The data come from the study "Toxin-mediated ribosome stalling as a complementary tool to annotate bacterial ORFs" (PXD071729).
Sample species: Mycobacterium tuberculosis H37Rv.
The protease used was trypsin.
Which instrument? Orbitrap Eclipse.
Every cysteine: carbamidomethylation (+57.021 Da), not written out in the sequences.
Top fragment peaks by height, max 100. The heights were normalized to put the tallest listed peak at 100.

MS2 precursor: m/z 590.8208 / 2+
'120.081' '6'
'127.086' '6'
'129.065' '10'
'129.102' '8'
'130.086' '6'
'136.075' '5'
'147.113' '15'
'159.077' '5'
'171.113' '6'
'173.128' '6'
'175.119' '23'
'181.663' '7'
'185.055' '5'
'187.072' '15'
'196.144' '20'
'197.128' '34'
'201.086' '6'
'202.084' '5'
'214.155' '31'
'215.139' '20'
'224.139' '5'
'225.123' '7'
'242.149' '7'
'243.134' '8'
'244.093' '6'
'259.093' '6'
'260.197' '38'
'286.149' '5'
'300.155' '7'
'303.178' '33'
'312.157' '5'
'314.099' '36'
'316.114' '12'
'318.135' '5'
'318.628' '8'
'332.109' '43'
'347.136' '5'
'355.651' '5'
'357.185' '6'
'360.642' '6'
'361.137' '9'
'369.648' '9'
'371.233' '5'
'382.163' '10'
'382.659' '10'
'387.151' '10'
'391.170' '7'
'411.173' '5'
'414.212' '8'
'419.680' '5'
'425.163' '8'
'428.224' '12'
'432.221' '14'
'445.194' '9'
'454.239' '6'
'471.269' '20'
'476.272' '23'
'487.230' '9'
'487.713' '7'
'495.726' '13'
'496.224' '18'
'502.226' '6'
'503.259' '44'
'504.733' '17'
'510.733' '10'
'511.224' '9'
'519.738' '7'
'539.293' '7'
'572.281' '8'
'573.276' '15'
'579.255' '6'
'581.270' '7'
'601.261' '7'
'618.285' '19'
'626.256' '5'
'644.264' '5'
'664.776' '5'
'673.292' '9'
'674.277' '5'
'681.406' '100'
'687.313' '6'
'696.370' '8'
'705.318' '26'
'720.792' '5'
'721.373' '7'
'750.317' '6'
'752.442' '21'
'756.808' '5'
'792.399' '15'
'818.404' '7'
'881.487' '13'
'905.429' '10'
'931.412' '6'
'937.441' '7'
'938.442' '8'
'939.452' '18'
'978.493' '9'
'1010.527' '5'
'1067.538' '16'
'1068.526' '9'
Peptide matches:
- IGEEAPLPAGAR: very strong
Chemical formula: C51H85N15O17
Error: +1.9 ppm
Bonds covered: 8 of 11
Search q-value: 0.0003
From protein: Uncharacterized protein Rv1993c (Rv1993c, P9WLP5)
Organism: Mycobacterium tuberculosis
Neutral mass: 1179.627 Da
Order not shown by the fragments: P6-L7, P8-A9, G10-A11
Annotation: 171.113 is b_2, 175.119 is y_1, 286.149 is y_3-NH3, 300.155 is b_3, 303.178 is y_3, 316.114 is internal GEE, 357.185 is y_4-NH3, 387.151 is internal GEEA, 454.239 is y_5-NH3, 471.269 is y_5, 681.406 is y_7, 752.442 is y_8, 881.487 is y_9, 1010.527 is y_10, 1067.538 is y_11